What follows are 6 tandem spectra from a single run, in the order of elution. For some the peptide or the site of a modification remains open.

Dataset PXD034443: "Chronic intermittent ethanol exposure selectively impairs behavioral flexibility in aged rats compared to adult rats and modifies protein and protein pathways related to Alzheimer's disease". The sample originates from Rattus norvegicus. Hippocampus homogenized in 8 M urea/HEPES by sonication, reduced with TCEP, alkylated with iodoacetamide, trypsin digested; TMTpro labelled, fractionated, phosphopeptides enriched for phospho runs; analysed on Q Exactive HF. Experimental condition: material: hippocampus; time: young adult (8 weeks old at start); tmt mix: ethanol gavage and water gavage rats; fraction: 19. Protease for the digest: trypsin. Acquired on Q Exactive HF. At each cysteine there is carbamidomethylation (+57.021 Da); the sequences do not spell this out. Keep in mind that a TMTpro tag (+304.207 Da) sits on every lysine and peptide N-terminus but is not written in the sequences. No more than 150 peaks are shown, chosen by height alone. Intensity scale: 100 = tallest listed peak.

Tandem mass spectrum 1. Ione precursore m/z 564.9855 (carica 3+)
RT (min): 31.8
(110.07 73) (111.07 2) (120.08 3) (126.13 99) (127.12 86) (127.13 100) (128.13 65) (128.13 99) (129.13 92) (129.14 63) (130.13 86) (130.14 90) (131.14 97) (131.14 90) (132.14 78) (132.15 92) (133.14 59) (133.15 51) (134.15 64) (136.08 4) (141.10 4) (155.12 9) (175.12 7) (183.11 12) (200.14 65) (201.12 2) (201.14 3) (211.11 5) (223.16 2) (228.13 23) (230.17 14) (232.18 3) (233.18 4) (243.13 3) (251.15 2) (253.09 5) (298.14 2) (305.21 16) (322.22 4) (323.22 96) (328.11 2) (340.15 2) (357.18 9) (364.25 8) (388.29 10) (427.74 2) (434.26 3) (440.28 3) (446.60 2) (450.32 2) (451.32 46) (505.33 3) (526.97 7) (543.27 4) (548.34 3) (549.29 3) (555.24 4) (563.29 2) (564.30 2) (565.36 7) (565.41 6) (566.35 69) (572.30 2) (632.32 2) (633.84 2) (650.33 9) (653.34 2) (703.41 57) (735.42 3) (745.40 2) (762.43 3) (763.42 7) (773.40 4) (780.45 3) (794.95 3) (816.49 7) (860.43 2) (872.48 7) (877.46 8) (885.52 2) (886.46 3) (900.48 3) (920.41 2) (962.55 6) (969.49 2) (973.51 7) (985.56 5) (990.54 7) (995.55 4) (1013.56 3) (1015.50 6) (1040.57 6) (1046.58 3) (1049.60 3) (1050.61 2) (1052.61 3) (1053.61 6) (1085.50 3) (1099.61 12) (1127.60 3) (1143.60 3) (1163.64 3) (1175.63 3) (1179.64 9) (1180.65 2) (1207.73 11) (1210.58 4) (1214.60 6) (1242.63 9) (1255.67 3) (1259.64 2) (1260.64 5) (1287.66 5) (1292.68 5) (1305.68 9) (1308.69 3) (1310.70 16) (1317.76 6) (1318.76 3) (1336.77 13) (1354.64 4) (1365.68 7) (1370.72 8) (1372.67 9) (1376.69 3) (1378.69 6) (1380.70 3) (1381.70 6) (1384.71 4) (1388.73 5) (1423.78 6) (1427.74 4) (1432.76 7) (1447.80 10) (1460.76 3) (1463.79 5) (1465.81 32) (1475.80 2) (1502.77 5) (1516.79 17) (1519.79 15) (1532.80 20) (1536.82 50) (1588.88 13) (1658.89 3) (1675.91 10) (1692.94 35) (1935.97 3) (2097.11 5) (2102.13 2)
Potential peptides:
#1 NLEESLHDK (confidence 0.25)
#2 something unlisted (confidence 0.75)
Fragment matches: 110.07 (immonium H), 111.07 (immonium H iso1), 126.13 (reporter ion), 127.12 (reporter ion), 127.13 (reporter ion), 128.13 (reporter ion), 128.13 (reporter ion), 129.13 (reporter ion), 129.14 (reporter ion), 130.13 (reporter ion), 130.14 (reporter ion), 131.14 (reporter ion), 131.14 (reporter ion), 132.14 (reporter ion), 132.15 (reporter ion), 133.14 (reporter ion), 133.15 (reporter ion), 134.15 (reporter ion), 305.21 (tag ion), 451.32 (y(1)), 548.34 (y(2)-H2O), 572.30 (y(7)-H2O^2+), 703.41 (y(3)), 773.40 (b(4)-NH3), 816.49 (y(4)), 860.43 (b(5)-NH3), 877.46 (b(5)), 885.52 (y(5)-H2O), 962.55 (a(6)), 973.51 (b(6)-NH3), 990.54 (b(6)), 1099.61 (a(7)), 1127.60 (b(7)), 1143.60 (y(7)-H2O), 1242.63 (b(8)), 1692.94 (p)

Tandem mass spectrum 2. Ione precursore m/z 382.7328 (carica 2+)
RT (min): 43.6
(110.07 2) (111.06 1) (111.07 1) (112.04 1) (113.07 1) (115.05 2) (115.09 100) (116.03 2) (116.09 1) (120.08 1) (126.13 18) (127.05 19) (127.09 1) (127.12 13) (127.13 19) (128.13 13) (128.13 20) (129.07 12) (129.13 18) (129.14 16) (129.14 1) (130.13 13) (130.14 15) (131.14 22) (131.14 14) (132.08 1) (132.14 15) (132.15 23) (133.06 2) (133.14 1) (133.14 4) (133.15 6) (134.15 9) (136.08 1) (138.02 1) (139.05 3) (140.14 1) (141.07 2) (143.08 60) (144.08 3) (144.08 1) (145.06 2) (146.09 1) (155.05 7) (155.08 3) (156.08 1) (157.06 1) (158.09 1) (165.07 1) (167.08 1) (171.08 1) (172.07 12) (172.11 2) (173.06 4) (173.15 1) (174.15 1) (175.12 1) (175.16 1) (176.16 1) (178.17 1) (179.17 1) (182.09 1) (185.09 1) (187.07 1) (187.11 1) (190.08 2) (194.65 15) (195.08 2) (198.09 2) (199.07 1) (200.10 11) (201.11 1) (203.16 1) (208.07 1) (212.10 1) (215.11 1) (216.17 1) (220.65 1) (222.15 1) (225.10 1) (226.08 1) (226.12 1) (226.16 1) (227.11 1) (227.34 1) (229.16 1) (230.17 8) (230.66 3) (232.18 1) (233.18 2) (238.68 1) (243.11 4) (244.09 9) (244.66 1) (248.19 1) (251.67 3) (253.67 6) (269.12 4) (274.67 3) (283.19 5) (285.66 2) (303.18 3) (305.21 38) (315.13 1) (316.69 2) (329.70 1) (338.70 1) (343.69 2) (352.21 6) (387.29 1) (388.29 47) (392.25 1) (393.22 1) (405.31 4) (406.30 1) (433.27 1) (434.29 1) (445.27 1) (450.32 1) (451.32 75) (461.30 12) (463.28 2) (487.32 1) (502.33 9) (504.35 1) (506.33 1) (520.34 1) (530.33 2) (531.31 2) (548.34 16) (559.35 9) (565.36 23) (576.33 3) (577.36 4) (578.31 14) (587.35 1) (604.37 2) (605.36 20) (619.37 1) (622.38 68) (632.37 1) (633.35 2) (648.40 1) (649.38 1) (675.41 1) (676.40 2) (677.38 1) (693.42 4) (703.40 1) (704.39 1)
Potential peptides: not identified

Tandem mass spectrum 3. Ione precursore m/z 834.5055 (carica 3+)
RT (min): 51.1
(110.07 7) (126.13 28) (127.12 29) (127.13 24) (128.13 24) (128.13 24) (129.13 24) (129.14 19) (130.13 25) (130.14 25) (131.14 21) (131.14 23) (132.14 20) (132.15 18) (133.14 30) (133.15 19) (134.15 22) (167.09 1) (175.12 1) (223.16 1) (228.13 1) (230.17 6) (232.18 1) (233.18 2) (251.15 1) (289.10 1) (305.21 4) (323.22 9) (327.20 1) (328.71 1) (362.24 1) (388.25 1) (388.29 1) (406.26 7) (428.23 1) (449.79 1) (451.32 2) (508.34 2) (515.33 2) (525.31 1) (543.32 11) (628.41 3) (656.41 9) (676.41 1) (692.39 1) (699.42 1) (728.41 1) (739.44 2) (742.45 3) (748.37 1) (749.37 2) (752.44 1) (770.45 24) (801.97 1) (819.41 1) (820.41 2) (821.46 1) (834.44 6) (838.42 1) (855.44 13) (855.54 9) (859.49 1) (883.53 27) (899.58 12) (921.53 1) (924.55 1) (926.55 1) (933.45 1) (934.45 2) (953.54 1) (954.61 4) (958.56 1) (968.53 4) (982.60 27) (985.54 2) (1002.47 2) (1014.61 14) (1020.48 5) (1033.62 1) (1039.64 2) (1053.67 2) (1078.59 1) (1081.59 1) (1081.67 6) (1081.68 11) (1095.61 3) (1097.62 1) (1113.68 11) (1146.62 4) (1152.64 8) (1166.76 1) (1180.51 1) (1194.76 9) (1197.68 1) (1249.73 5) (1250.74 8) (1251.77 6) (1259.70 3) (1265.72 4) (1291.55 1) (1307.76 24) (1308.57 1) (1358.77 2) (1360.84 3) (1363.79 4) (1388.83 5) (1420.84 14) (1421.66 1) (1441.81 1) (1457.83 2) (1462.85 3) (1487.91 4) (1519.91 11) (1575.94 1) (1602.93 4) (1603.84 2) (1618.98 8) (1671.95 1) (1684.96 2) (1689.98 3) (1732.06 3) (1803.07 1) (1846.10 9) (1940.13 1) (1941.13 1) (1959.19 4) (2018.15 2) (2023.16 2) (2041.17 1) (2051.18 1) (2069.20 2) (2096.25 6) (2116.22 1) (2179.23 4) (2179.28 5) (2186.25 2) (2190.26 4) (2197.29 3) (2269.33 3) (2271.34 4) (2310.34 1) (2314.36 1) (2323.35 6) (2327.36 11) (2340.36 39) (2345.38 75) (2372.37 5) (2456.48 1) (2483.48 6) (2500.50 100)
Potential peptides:
#1 THLSELVYRASGKK (confidence 0.45)
#2 something unlisted (confidence 0.55)
Fragment matches: 110.07 (immonium H), 126.13 (reporter ion), 127.12 (reporter ion), 127.13 (reporter ion), 128.13 (reporter ion), 128.13 (reporter ion), 129.13 (reporter ion), 129.14 (reporter ion), 130.13 (reporter ion), 130.14 (reporter ion), 131.14 (reporter ion), 131.14 (reporter ion), 132.14 (reporter ion), 132.15 (reporter ion), 133.14 (reporter ion), 133.15 (reporter ion), 134.15 (reporter ion), 305.21 (tag ion), 328.71 (b(3)^2+), 406.26 (b(1)), 451.32 (y(1)), 515.33 (a(2)), 525.31 (b(2)-H2O), 543.32 (b(2)), 628.41 (a(3)), 656.41 (b(3)), 699.42 (y(13)^3+), 1081.68 (y(5)-NH3), 1846.10 (y(11)), 1959.19 (y(12)), 2051.18 (b(13)), 2096.25 (y(13))
Probable second peptide in the scan: NTNDANSCQIIIPQNQVNR (3+, m/z 835.09): 175.12 (y(1)), 749.37 (b(4)), 820.41 (b(5)), 855.44 (y(7)), 934.45 (b(6)), 968.53 (y(8))

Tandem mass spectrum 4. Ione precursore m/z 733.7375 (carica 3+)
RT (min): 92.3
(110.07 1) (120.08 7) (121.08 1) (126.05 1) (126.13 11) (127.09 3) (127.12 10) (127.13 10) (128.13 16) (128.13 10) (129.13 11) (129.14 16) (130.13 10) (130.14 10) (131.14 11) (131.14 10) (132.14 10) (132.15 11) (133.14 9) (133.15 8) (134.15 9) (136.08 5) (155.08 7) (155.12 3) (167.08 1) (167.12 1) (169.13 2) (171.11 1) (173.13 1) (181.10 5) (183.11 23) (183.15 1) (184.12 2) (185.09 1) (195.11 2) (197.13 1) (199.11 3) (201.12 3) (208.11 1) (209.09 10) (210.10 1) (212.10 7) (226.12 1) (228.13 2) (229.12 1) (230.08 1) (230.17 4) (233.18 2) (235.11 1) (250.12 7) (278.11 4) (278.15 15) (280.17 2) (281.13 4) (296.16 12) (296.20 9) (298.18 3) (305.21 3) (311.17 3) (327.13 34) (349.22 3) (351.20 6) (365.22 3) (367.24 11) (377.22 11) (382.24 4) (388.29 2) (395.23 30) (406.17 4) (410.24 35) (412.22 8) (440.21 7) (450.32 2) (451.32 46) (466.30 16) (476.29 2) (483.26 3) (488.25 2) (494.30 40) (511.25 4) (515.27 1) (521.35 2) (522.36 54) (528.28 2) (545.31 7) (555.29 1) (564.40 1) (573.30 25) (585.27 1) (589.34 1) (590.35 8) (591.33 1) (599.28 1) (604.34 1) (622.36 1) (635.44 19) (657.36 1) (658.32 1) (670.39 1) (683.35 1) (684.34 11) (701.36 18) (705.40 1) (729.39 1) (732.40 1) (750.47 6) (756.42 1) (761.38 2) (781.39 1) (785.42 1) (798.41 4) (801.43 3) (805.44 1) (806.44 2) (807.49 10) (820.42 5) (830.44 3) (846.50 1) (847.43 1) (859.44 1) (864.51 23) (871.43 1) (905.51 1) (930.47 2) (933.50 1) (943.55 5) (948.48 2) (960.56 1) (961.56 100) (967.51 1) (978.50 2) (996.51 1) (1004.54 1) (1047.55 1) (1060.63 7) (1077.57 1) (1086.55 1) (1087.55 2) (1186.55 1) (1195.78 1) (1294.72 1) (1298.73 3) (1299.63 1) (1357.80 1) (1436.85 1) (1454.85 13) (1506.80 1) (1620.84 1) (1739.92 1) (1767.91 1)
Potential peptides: no peptide assigned

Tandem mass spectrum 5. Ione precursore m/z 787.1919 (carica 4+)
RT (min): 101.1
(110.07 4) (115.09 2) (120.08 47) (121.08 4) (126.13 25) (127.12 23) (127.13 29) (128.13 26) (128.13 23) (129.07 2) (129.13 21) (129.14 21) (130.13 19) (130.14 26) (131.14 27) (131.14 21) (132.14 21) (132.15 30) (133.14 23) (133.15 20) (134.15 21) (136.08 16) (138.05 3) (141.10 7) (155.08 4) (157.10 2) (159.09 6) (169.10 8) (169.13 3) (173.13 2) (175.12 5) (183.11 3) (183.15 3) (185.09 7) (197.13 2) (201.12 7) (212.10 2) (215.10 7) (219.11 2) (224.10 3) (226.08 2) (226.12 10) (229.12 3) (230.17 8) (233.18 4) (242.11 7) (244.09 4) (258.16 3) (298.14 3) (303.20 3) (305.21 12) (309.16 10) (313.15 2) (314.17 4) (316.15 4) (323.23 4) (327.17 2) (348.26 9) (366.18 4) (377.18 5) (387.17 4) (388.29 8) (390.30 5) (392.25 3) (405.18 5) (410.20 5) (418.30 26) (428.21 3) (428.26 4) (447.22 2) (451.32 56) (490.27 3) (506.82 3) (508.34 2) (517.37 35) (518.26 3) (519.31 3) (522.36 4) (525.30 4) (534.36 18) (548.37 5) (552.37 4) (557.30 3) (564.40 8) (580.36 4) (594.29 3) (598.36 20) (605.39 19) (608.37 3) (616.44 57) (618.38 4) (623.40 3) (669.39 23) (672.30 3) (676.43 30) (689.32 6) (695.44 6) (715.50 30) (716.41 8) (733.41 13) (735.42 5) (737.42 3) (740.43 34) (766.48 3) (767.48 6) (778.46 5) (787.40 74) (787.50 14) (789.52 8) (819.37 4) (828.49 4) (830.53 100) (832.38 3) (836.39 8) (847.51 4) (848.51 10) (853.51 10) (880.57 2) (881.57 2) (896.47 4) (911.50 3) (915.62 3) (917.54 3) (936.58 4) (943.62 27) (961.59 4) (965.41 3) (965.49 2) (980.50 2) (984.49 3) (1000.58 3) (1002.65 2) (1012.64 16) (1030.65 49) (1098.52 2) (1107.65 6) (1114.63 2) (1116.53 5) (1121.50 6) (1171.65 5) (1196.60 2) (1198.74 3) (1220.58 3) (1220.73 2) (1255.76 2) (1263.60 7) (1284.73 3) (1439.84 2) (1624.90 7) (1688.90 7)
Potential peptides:
#1 LVVVDISPAGTTPGSYLGNFIAAM[Oxidation]K (confidence 0.99)
Modified residues: oxidation on M24
Intensity explained: 74%
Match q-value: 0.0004
Residues the ladder does not order: P8-A9, P13-Y16
Fragment matches: 120.08 (immonium F), 121.08 (immonium F iso1), 126.13 (reporter ion), 127.12 (reporter ion), 127.13 (reporter ion), 128.13 (reporter ion), 128.13 (reporter ion), 129.07 (AG internal), 129.13 (reporter ion), 129.14 (reporter ion), 130.13 (reporter ion), 130.14 (reporter ion), 131.14 (reporter ion), 131.14 (reporter ion), 132.14 (reporter ion), 132.15 (reporter ion), 133.14 (reporter ion), 133.15 (reporter ion), 134.15 (reporter ion), 136.08 (immonium Y), 141.10 (PA-CO internal), 155.08 (PG internal), 157.10 (SP-CO internal), 169.10 (PA internal), 173.13 (IS-CO internal), 183.11 (IS-H2O internal), 185.09 (SP internal), 201.12 (IS internal), 215.10 (VD internal), 224.10 (PGS-H2O internal), 226.12 (PAG internal), 229.12 (DI internal), 242.11 (PGS internal), 298.14 (DIS-H2O internal), 305.21 (tag ion), 313.15 (SPAG internal), 314.17 (VVD internal), 316.15 (DIS internal), 327.17 (PAGT internal), 390.30 (a(1)), 405.18 (PGSY internal), 418.30 (b(1)), 428.21 (PAGTT internal), 451.32 (y(1)), 517.37 (b(2)), 518.26 (PGSYL internal), 534.36 (y(2)-CH4SO), 598.36 (y(2)), 605.39 (y(3)-CH4SO), 616.44 (b(3)), 669.39 (y(3)), 676.43 (y(4)-CH4SO), 715.50 (b(4)), 740.43 (y(4)), 789.52 (y(5)-CH4SO), 830.53 (b(5)), 853.51 (y(5)), 915.62 (a(6)), 936.58 (y(6)-CH4SO), 943.62 (b(6)), 1000.58 (y(6)), 1002.65 (a(7)), 1012.64 (b(7)-H2O), 1030.65 (b(7)), 1107.65 (y(8)-CH4SO), 1114.63 (y(7)), 1171.65 (y(8)), 1198.74 (b(9)), 1220.73 (y(9)-CH4SO), 1255.76 (b(10)), 1284.73 (y(9)), 1439.84 (b(12)-H2O), 1624.90 (y(13)-CH4SO), 1688.90 (y(13))

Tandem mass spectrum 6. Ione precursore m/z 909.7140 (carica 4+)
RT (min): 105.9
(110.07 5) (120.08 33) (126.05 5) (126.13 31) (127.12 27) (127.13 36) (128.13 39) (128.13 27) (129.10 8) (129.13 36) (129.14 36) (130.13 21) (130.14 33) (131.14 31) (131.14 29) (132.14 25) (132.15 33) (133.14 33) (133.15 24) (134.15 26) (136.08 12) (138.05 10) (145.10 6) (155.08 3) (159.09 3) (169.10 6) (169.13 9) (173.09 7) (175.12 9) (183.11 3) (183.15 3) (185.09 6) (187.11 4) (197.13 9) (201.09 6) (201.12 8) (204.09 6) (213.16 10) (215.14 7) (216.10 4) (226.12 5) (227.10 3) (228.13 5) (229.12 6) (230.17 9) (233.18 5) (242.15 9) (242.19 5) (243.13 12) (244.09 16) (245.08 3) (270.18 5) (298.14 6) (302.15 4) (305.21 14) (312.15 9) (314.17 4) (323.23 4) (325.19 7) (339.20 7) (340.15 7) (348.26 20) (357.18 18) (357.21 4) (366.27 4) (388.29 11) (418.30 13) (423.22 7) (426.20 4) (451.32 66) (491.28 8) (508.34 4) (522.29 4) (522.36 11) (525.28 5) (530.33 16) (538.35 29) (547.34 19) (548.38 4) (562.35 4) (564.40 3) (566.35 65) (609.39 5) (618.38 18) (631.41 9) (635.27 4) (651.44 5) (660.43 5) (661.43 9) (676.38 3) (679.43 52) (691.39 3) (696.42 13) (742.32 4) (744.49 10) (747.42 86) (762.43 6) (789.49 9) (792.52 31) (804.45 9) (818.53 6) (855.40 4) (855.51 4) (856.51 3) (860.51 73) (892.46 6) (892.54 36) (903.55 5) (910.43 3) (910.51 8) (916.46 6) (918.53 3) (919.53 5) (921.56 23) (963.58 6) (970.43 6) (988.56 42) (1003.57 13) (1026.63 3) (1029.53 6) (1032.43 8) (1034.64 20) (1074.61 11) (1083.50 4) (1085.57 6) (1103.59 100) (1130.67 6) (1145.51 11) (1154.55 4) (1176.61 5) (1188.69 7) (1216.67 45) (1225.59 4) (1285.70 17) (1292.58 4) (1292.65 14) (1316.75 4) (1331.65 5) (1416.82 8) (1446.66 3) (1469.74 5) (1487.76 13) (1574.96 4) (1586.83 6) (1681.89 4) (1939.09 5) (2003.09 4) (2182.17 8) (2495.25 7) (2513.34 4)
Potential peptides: none found